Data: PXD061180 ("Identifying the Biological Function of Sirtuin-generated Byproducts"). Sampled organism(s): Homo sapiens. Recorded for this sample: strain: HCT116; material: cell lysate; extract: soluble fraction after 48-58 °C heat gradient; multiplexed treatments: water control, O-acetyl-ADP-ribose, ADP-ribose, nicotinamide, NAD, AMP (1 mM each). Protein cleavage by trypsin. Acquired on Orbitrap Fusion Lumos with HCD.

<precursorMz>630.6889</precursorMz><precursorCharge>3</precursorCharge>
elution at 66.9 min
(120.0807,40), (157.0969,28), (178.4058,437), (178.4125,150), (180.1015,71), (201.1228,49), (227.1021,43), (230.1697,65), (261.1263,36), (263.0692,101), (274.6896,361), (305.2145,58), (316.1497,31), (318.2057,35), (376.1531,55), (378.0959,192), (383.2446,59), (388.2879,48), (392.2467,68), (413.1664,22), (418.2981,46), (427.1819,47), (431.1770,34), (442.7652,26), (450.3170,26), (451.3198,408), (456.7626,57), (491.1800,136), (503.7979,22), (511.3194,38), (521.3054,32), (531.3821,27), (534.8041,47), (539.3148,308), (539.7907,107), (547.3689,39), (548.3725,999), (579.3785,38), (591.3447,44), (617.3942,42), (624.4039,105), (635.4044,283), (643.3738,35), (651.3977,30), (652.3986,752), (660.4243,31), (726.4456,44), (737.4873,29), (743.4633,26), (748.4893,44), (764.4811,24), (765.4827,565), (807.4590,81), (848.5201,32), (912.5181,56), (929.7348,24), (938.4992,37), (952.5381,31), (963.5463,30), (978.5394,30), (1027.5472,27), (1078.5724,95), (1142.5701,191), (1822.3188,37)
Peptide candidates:
1) (tmtpro)-SFILM(ox)DDLSPK(tmtpro) (confidence 99%)
Mods: a TMTpro tag on the N-terminus, oxidation on M5 and a TMTpro tag on K11; Calculated mass: 1889.0465 Da; Bond coverage: 10 of 10; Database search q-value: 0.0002; Protein match: PABIR family member 2 (PABIR2, Q7Z309); Measured neutral mass: 1889.045 Da; Peptide ends: one end was not made by the enzyme; Order not fixed by the main ion series: none
Labelled peaks: 120.0807: F immonium, 201.1228: int LS, 261.1263: int LM(ox), 263.0692: int M(ox)D, 274.6896: y(2)²⁺, 305.2145: tag ion, 316.1497: int DLS, 318.2057: y(3)²⁺, 376.1531: int LM(ox)D, 378.0959: int M(ox)DD, 392.2467: b(1), 431.1770: int DDLS, 451.3198: y(1), 491.1800: int LM(ox)DD, 511.3194: a(2), 521.3054: b(2)-H2O, 539.3148: b(2), 548.3725: y(2), 617.3942: y(3)-H2O, 624.4039: a(3), 635.4044: y(3), 652.3986: b(3), 737.4873: a(4), 748.4893: y(4), 765.4827: b(4), 848.5201: b(5)-CH4SO, 912.5181: b(5), 963.5463: b(6)-CH4SO, 978.5394: y(6), 1027.5472: b(6), 1078.5724: b(7)-CH4SO, 1142.5701: b(7)